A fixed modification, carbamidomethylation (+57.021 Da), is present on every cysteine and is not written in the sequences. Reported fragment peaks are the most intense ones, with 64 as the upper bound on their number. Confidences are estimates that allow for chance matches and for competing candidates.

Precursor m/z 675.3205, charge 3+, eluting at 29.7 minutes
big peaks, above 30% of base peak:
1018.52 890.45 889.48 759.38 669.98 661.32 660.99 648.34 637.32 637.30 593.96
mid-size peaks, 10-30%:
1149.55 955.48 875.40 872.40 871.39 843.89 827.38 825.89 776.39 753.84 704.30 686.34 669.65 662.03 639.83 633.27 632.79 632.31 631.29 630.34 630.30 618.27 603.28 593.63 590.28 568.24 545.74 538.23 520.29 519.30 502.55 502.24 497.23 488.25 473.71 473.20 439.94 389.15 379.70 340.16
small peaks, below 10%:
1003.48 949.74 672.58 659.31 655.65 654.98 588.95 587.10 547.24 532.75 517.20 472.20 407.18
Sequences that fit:
#1 [+43.0058]-AMKDEEKMELQEMQLK: doubtful, 30%
#2 [+43.0058]-AMKDEEKMEIQEMQLK: doubtful, 30%
#3 AMK[+43.0058]DEEKMELQEMQLK: doubtful, 15%
#4 AMKDEEK[+43.0058]MELQEMQLK: doubtful, 10%
Interpreted peaks under the best match: 379.70 y6-H2O 2+, 389.15 internal-QEM, 502.24 internal-MELQ, 519.30 y4, 568.24 b9 2+, 593.63 y14 3+, 593.96 y14 3+ iso1, 618.27 b5, 630.34 y5-H2O, 637.30 y15 3+, 648.34 y5, 669.65 parent-NH3 3+, 669.98 parent-NH3 3+ iso1, 759.38 y6-NH3, 776.39 y6, 825.89 y13 2+, 875.40 b7, 889.48 y7, 955.48 y15 2+, 1018.52 y8, 1149.55 y9

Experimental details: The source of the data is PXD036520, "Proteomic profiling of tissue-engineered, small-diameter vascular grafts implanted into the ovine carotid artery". The sample was prepared from Ovis aries. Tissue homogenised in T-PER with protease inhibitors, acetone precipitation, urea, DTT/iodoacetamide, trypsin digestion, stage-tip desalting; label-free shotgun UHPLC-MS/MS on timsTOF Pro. The digest was prepared with trypsin. MS instrument: timsTOF Pro.